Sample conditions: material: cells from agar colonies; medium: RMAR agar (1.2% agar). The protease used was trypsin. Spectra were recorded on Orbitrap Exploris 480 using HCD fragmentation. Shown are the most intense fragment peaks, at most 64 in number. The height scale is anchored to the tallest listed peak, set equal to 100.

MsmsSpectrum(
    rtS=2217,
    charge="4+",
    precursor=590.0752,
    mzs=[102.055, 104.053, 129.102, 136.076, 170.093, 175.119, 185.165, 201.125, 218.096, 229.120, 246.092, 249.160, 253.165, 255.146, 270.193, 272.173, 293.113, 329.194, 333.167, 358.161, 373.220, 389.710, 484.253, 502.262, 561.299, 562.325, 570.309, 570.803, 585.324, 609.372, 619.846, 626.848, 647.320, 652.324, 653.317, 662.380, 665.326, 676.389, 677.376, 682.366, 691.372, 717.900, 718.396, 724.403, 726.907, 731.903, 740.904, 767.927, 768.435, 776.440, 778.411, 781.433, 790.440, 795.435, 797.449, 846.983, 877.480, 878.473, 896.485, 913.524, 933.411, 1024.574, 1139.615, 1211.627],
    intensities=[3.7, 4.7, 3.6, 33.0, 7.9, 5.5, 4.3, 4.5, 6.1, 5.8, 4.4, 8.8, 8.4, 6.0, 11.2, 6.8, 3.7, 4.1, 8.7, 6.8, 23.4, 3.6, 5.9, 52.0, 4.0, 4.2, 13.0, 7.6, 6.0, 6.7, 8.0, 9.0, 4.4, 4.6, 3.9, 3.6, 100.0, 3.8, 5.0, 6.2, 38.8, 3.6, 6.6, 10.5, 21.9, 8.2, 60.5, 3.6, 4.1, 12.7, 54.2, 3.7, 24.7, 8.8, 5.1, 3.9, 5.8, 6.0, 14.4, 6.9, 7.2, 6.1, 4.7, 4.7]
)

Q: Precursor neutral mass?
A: By the relation M = (m/z − 1.00728) × 4, M is 2356.272 Da.

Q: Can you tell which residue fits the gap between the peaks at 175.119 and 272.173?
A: The difference is 97.054, which corresponds to proline (P), residue mass 97.053.

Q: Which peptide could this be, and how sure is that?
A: LRPEIDATKDLEVVLYETPR - 0.99

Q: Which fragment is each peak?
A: immonium E = 102.055, immonium Y = 136.076, y1 = 175.119, int(ID-CO) = 201.125, int(ID) = 229.120, b2-NH3 = 253.165, y2-NH3 = 255.146, b2 = 270.193, y2 = 272.173, int(YE) = 293.113, y5^2+ = 333.167, int(EID) = 358.161, y3 = 373.220, y6^2+ = 389.710, y4-H2O = 484.253, y4 = 502.262, b10-H2O^2+ = 561.299, b10^2+ = 570.309, b5 = 609.372, b11^2+ = 626.848, y5-H2O = 647.320, y5 = 665.326, b12-H2O^2+ = 682.366, b12^2+ = 691.372, b6 = 724.403, b13-H2O^2+ = 731.903, b13^2+ = 740.904, y6 = 778.411, b14-H2O^2+ = 781.433, b14^2+ = 790.440, b7 = 795.435, b15^2+ = 846.983, y7 = 877.480, b8-H2O = 878.473, b8 = 896.485, b9 = 1024.574, b10 = 1139.615

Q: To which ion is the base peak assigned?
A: The annotation at m/z 665.326 is y5, which stands for the last 5 residues (YETPR), charge 1+.

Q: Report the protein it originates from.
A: 6-carboxy-5,6,7,8-tetrahydropterin synthase (Celly_0512, F0RA18, Cellulophaga lytica), residues 109 to 128.

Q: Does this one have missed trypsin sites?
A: 1; cleavage was missed after K9.